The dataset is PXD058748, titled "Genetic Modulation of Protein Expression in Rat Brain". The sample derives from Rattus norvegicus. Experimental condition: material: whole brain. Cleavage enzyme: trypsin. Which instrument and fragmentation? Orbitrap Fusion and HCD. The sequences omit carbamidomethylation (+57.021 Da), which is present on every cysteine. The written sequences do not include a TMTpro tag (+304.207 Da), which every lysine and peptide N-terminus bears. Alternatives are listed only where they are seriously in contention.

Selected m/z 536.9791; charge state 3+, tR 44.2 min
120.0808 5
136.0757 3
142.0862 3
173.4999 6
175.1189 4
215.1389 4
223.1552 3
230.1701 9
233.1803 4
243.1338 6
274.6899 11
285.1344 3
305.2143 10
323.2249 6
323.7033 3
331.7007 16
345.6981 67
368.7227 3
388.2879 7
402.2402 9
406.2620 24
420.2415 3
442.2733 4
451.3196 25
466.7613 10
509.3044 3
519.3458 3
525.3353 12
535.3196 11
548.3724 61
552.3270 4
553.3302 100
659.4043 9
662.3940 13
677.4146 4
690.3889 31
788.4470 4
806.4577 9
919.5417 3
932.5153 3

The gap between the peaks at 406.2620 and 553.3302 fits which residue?
It works out to 147.0682, which fits phenylalanine (F) (residue mass 147.0684).

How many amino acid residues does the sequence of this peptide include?
8 residues long.

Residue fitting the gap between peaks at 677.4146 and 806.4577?
That is a gap of 129.0431, so it matches glutamate (E) (residue mass 129.0426).

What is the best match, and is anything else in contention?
{"TFHIEEPK": "99%"}

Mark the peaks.
* 451.32 = y1
* 548.37 = y2
* 274.69 = y2(2+)
* 677.41 = y3
* 806.46 = y4
* 919.54 = y5
* 406.26 = b1
* 553.33 = b2
* 690.39 = b3
* 345.70 = b3(2+)
* 402.24 = b4(2+)
* 932.52 = b5
* 466.76 = b5(2+)
* 659.40 = y3-H2O
* 788.45 = y4-H2O
* 535.32 = b2-H2O
* 525.34 = a2
* 662.39 = a3
* 215.14 = int IE-CO
* 243.13 = int IE
* 285.13 = int FH
* 120.08 = F immonium
* 305.21 = cleaved tag